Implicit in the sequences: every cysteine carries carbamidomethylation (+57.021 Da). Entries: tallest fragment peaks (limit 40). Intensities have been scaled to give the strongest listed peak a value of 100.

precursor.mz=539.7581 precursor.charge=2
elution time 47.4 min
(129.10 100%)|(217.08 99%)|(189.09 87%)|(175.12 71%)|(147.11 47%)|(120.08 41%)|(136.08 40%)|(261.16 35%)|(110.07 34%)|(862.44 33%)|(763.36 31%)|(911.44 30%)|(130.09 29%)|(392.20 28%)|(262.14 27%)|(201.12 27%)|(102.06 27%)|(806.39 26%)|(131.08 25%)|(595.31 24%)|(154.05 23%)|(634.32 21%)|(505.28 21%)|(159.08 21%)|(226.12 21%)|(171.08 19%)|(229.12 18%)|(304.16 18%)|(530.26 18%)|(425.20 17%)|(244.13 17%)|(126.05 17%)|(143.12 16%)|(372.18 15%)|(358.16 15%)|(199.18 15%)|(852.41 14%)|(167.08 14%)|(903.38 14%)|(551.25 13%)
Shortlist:
#1 SEVEELMNK (prob. 99%)
Modified residues: none | Molecular formula: C44H75N11O18S | Calculated mass: 1077.5012 Da | Bonds covered: 7 of 8 | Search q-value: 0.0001 | From protein: Rho GTPase-activating protein 10 (ARHGAP10, A1A4S6) | Location: 244-252 | Species: Homo sapiens | Observed mass: 1077.502 Da | Order not fixed by the main ion series: S1-E2
Fragment assignments:
129.10 → y1-H2O
217.08 → b2
189.09 → a2
147.11 → y1
261.16 → y2
862.44 → y7
763.36 → y6
130.09 → y1-NH3
392.20 → y3
102.06 → immonium E
634.32 → y5
505.28 → y4
244.13 → y2-NH3
372.18 → internal EEL
358.16 → internal EVE

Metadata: The biological material was derived from Homo sapiens. Experimental condition: strain: VCaP; material: prostate cancer cell line. Peptides were produced with trypsin as the protease. The fragmentation method was HCD, and the measurements were made on Q Exactive Plus.